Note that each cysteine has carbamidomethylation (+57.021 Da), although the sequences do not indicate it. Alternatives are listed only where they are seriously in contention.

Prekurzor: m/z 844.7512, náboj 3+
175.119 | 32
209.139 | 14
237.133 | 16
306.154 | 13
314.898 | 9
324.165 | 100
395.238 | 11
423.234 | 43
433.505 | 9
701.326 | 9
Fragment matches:
y1	175.119
y12²⁺	701.326
b3	324.165
b4	423.234
b3-H2O	306.154
a4	395.238
int VH-CO	209.139
int VH	237.133
Leading candidate: SVHVLGYLFDPEDEALRAETDR, 0.60

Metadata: The biological source of the sample is Microbacterium sp. Sample conditions: strain: HG3. The proteins underwent trypsin digestion. Recorded on Q Exactive HF.